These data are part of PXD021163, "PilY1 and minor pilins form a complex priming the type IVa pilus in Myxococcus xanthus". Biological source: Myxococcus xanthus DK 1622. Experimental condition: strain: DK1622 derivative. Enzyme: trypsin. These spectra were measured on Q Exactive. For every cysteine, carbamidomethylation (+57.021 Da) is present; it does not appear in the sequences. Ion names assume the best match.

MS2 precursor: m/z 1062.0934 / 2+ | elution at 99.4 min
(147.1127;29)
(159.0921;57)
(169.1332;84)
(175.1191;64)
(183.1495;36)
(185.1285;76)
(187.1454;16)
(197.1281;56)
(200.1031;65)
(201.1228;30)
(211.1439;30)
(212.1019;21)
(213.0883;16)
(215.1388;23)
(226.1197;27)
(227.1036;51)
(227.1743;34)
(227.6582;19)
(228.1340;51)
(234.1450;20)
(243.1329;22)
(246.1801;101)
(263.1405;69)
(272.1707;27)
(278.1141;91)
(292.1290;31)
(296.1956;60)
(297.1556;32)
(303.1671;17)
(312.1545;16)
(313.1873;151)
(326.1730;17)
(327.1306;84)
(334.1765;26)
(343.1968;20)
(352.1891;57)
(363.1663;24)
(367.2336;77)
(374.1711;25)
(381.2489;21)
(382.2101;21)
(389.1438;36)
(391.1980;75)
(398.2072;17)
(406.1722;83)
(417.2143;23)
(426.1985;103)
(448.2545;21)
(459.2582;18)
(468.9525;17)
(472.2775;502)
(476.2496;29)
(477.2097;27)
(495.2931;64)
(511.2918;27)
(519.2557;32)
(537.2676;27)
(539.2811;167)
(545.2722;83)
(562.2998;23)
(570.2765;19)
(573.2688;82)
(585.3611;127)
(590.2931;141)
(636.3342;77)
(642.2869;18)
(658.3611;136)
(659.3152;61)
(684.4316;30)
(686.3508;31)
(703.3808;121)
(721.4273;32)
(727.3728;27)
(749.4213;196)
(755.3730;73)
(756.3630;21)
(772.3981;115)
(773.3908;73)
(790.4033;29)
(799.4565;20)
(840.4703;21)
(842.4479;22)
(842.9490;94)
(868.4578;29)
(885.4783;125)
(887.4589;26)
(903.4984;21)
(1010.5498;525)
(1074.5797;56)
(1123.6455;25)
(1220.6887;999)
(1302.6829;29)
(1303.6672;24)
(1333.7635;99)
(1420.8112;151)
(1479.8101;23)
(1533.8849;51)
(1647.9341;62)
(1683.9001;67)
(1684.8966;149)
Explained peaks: 147.1127 y1, 246.1801 y2, 472.2775 y4, 585.3611 y5, 684.4316 y6, 799.4565 y7, 1010.5498 y9, 1123.6455 y10, 1220.6887 y11, 1333.7635 y12, 1420.8112 y13, 1533.8849 y14, 1647.9341 y15, 185.1285 b2, 313.1873 b3, 476.2496 b4, 590.2931 b5, 703.3808 b6, 790.4033 b7, 903.4984 b8, 573.2688 b5-NH3, 686.3508 b6-NH3, 772.3981 b7-H2O, 773.3908 b7-NH3, 885.4783 b8-H2O, 448.2545 a4, 562.2998 a5, 183.1495 internal IP-CO, 200.1031 internal AQ, 201.1228 internal LS, 211.1439 internal IP, 212.1019 internal PN, 227.1036 internal PE, 228.1340 internal NL, 278.1141 internal YN, 292.1290 internal QY, 326.1730 internal PEV, 327.1306 internal PND, 363.1663 internal AQY, 391.1980 internal YNL, 406.1722 internal QYN, 426.1985 internal PNDV, 477.2097 internal AQYN, 519.2557 internal QYNL, 537.2676 internal PIPND, 539.2811 internal PNDVL, 636.3342 internal PIPNDV
Best candidate: IAQYNLSIPIPNDVLPEVK
P(correct): 99%
Modified residues: none
Molecular formula: C98H159N23O29
Calculated monoisotopic mass: 2122.1674 Da
Precursor error: +2.3 ppm
Explained intensity: 68%
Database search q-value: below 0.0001
From protein: SnoaL-like domain-containing protein (MXAN_0825, Q1DE35)
Position in protein: 146-164
Species: Myxococcus xanthus
Order not fixed by the main ion series: I1-A2, P11-N12, P16-E17